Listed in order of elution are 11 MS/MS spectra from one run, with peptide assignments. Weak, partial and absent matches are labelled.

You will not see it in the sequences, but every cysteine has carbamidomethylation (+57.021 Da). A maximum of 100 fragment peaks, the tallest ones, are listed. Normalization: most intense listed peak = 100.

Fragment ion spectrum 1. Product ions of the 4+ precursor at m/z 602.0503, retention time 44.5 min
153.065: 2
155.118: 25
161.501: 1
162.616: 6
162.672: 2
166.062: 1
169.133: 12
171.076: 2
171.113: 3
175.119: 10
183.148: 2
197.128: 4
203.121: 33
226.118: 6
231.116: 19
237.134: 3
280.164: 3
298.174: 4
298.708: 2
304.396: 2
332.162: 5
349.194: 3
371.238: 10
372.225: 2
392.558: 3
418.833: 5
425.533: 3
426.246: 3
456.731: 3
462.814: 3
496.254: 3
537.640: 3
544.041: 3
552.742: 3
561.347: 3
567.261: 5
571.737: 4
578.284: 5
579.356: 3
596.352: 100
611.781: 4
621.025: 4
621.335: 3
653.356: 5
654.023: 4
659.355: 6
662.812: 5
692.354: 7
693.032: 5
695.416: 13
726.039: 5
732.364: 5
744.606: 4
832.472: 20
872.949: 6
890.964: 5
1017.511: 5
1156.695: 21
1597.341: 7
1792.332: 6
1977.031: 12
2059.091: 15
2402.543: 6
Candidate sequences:
  VMTPVTS[Phospho]GKTS[Phospho]PVKHVPQPVR, 0.30
  VMTPVT[Phospho]SGKTS[Phospho]PVKHVPQPVR, 0.25
  VMTPVTSGKT[Phospho]S[Phospho]PVKHVPQPVR, 0.15
  VMTPVT[Phospho]S[Phospho]GKTSPVKHVPQPVR, 0.05
Neutral mass: 2404.172 Da
Annotation, taking the likeliest candidate: y1 175.119 | y3 371.238 | y5 596.352 | y6 695.416 | y7 832.472 | y10 1156.695 | b2 231.116 | b3 332.162 | y11-H2O²⁺ 653.356 | b19-H3PO4²⁺ 1017.511 | a2 203.121 | int(PV-CO) 169.133 | int(PV) 197.128 | int(PQ) 226.118 | int(HV) 237.134 | int(TPV-H2O) 280.164 | int(TPV) 298.174 | int(PVKHV) 561.347

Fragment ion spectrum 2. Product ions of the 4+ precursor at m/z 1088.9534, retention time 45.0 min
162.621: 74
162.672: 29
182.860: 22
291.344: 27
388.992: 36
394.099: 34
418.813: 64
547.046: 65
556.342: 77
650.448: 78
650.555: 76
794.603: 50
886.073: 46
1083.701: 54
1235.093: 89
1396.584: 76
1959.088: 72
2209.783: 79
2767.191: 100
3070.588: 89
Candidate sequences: unknown
Neutral mass: 4351.784 Da

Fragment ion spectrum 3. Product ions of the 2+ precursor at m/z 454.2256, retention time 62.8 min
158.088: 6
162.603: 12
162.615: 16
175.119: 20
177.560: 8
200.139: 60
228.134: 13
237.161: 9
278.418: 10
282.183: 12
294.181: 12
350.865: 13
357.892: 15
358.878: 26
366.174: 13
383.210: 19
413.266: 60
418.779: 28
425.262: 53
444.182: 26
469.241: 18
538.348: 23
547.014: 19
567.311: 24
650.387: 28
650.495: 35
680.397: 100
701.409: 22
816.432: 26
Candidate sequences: no peptide assigned
Neutral mass: 906.437 Da

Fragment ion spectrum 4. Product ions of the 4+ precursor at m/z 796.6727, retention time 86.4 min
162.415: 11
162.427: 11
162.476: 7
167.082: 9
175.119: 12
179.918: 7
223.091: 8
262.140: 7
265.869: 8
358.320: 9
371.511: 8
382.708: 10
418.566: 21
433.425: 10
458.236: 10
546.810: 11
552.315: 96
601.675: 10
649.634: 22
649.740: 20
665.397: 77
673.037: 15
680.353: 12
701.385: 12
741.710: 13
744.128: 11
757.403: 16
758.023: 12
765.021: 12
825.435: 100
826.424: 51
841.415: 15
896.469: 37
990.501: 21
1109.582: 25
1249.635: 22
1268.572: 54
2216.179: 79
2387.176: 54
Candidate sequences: not identified
Neutral mass: 3182.662 Da

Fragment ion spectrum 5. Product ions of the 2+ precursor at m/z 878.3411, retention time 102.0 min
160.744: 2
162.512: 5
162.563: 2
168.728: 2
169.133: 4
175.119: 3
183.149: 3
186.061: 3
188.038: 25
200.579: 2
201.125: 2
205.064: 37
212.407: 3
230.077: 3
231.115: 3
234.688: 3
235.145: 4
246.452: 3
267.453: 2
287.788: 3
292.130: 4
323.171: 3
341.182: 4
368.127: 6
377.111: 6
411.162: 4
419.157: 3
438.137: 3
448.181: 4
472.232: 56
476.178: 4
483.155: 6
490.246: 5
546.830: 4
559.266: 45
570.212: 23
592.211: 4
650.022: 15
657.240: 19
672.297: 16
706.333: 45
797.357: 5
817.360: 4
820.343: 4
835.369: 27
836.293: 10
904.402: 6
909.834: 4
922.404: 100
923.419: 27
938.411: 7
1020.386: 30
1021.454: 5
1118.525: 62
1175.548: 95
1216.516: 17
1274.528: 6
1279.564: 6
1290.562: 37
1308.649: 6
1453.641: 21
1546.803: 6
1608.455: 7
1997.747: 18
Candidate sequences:
  GM[Oxidation]YDGPVSEFSPMS[Phospho]R, 0.98
PTMs: oxidation on M2 and phosphorylation on S14
Chemical formula: C71H107N18O28PS2
Backbone bonds with an ion: 8 of 14
Neutral mass: 1754.668 Da
Annotation: y1 175.119 | y4 570.212 | y5 657.240 | y8 1020.386 | y10 1216.516 | b2 205.064 | b3 368.127 | b4 483.155 | y4-H3PO4 472.232 | y5-H3PO4 559.266 | y6-H3PO4 706.333 | y7-H3PO4 835.369 | y8-H3PO4 922.404 | y10-H3PO4 1118.525 | y11-H3PO4 1175.548 | y13-H3PO4 1453.641 | b4-CH4SO 419.157 | b5-CH4SO 476.178 | b7-CH4SO 672.297 | int(GPVS) 341.182

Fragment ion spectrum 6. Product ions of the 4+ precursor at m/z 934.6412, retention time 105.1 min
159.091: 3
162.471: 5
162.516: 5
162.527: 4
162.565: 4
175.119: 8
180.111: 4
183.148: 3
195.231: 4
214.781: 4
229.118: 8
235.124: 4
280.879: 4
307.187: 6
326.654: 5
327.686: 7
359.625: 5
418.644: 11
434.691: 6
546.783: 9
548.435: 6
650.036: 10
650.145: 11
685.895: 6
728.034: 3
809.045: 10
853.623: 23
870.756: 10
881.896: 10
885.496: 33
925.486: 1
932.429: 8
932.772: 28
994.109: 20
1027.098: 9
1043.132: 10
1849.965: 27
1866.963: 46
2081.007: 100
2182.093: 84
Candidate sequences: none found
Neutral mass: 3734.536 Da

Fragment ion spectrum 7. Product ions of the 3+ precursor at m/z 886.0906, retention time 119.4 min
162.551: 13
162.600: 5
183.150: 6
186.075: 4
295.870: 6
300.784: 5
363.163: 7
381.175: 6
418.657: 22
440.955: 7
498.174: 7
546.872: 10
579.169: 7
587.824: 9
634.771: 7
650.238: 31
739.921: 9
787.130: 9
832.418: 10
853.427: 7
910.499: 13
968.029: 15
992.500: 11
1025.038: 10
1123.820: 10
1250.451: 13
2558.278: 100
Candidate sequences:
  [Gln->pyro-Glu]-QVS[Phospho]TENDSALAHRFPLLVAHMEK, 0.35
  [Gln->pyro-Glu]-QVST[Phospho]ENDSALAHRFPLLVAHMEK, 0.20
Neutral mass: 2655.250 Da
Annotation, taking the likeliest candidate: y16²⁺ 910.499 | y17²⁺ 968.029 | y18²⁺ 1025.038 | b4-H3PO4 381.175 | b12-NH3²⁺ 650.238 | prec-H3PO4³⁺ 853.427

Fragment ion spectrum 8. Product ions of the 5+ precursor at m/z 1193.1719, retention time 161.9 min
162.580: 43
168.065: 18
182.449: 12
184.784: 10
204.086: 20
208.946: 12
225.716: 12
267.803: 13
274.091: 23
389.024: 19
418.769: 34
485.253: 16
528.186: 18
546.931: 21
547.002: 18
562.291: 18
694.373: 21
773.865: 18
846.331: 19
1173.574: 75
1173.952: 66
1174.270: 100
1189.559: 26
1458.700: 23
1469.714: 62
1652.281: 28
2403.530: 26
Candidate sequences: no confident match
Neutral mass: 5960.823 Da

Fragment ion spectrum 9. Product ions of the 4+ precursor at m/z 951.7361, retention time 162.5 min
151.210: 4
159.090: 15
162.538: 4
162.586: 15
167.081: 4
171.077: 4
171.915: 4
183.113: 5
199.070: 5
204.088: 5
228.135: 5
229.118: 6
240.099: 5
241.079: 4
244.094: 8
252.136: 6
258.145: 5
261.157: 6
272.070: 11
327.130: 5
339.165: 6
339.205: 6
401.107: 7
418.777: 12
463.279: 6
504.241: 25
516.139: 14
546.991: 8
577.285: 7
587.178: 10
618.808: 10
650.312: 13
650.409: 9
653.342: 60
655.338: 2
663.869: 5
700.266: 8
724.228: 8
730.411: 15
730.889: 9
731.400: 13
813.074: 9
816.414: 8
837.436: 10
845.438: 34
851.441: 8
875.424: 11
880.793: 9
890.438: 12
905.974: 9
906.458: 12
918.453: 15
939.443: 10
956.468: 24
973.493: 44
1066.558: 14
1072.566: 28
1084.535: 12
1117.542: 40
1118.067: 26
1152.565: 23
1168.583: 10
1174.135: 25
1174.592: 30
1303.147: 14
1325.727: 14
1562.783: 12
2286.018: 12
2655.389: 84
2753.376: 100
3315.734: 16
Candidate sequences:
  VKQLEQQVMQLLEASQHDQLQEQVQDLLNENK, 0.60
Neutral mass: 3802.915 Da
Annotation: y2 261.157 | y4 504.241 | y6 730.411 | y7 845.438 | y8 973.493 | y9 1072.566 | b11 1325.727 | y8-NH3 956.468 | b3-NH3 339.205

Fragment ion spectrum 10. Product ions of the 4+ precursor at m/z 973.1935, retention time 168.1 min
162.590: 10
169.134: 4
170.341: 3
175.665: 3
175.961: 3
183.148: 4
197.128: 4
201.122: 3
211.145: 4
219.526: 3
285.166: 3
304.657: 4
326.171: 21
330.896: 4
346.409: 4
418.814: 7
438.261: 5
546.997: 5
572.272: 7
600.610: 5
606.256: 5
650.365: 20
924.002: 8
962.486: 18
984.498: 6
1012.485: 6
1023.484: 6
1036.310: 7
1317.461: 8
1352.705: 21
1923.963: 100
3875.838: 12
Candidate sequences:
  RQS[Phospho]FS[Phospho]FEDEEPLDLLPVLM[Oxidation]DPSALLEDTHIEK, 0.60
Neutral mass: 3888.745 Da
Annotation: y8 984.498 | y12 1352.705 | y17 1923.963 | y17²⁺ 962.486 | b2 285.166 | b10-H3PO4 1317.461 | int(PV-CO) 169.134 | int(PL-CO) 183.148 | int(PV) 197.128 | int(PL) 211.145 | int(PLD) 326.171 | int(PVLM[Oxidation]D) 572.272

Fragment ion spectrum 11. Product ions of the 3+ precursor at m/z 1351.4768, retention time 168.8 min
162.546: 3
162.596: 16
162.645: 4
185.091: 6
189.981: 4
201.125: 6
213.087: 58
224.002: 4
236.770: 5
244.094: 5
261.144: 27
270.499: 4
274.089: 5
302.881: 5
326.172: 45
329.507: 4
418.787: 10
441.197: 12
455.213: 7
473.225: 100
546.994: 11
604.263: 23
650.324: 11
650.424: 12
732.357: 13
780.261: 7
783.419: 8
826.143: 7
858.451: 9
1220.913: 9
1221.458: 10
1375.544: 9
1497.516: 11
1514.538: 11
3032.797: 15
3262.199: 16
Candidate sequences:
  FSEMMGNMGGEDDLPDLDGADDES[Phospho]ADS[Phospho]DDEKMPDLE, 0.50
  FS[Phospho]EMMGNMGGEDDLPDLDGADDESADS[Phospho]DDEKMPDLE, 0.05
Neutral mass: 4051.409 Da
Annotation, taking the likeliest candidate: y2 261.144 | y4 473.225 | y5 604.263 | y6 732.357 | y4-H2O 455.213 | b7-NH3 780.261 | b14-NH3 1497.516 | int(GGE) 244.094 | int(DLP) 326.172 | int(DDLP) 441.197

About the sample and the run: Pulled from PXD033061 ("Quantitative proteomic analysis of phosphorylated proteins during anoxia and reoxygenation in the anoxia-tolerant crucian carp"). Taxon: Carassius carassius. Experimental condition: material: brain; extract: phosphopeptides (TiO2 enrichment). Cleaved with trypsin. Acquisition instrument: Q Exactive.